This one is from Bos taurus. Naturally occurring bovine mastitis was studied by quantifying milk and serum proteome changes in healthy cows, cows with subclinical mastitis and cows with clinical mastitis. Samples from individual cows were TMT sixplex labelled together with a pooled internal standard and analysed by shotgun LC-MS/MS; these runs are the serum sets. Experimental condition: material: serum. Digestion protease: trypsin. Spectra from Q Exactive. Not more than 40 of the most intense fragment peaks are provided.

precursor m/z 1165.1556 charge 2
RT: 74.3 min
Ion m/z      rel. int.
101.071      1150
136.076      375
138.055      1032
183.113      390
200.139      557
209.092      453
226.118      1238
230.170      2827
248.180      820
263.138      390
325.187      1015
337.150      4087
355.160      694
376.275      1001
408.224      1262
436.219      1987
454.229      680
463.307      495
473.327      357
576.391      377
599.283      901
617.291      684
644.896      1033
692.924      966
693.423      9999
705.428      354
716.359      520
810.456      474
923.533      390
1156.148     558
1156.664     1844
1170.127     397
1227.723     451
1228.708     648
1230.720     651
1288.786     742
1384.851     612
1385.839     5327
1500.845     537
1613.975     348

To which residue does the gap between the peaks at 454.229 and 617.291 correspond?
Peak-to-peak difference 163.062; matches tyrosine (Y), residue mass 163.063.

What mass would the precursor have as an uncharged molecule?
Using (m/z − 1.00728) × 2, the mass is 2328.297 Da.

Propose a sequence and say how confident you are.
{"EPQVYVLDPPK[+229.1629]EELSK[+229.1629]": "confident, 99%"}

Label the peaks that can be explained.
376.275 y1 | 463.307 y2 | 576.391 y3 | 705.428 y4 | 1288.786 y7 | 1385.839 y8 | 693.423 y8++ | 355.160 b3 | 454.229 b4 | 617.291 b5 | 716.359 b6 | 209.092 b2-H2O | 337.150 b3-H2O | 436.219 b4-H2O | 599.283 b5-H2O | 1156.148 precursor-H2O++ | 226.118 int PQ | 263.138 int VY | 325.187 int PQV | 810.456 int PPK[+229.1629]EE | 923.533 int PPK[+229.1629]EEL | 101.071 Imm-Q | 136.076 Imm-Y | 230.170 tag ion

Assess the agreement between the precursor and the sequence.
Calculation gives m/z 1165.1564, hence an error of -0.7 ppm.

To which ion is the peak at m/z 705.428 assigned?
You are looking at y4 at m/z 705.428, which corresponds to the last 4 residues (ELSK), charge 1+.

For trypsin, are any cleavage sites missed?
The sequence shows 1: after K11.

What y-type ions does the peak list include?
y1, y2, y3, y4, y7 and y8.